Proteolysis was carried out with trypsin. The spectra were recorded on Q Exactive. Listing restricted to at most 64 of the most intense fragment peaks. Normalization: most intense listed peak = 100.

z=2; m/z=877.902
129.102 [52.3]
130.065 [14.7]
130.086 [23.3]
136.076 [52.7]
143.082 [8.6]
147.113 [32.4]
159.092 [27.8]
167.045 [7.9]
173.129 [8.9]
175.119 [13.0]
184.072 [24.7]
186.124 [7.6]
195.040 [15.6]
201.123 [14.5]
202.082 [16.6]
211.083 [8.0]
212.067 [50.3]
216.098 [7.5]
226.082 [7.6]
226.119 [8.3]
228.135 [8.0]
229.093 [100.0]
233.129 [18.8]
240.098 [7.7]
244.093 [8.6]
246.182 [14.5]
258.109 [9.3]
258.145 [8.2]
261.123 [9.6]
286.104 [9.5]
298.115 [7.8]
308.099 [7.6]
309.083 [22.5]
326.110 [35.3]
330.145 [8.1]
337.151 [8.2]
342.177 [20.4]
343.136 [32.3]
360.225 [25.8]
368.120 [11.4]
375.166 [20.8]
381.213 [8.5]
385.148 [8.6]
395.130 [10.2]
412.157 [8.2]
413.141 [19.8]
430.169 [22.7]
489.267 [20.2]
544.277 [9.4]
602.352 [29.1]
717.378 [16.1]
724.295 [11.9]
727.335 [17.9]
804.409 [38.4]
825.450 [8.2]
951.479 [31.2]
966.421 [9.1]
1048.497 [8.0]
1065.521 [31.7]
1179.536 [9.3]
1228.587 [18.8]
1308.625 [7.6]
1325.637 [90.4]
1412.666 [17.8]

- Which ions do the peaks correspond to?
  b2 at 229.093, y11 at 1325.637, immonium Y at 136.076, y1-H2O at 129.102, b2-NH3 at 212.067, y7 at 804.409, b3-NH3 at 326.110, y1 at 147.113, b3 at 343.136, y9 at 1065.521, y8 at 951.479, y5 at 602.352, y3 at 360.225, int NS-H2O at 184.072, y1-NH3 at 130.086, b4 at 430.169, int PYN at 375.166, y4 at 489.267, b4-NH3 at 413.141, int PY-CO at 233.129, y10 at 1228.587, y12 at 1412.666, int NS at 202.082, y6 at 717.378, y2 at 246.182, int PYNFSD at 724.295, int PY at 261.123, int EN at 244.093, b4-H2O at 412.157, y9-NH3 at 1048.497, b2-H2O at 211.083, int EN-H2O at 226.082, int EN-CO at 216.098

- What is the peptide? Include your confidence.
  NNNSPYNFSDLENVK, probability 0.99

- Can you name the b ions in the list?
  b2, b3 and b4.

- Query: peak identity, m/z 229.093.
  mz=229.093; ion=b2; description=the first 2 residues (NN), charge 1+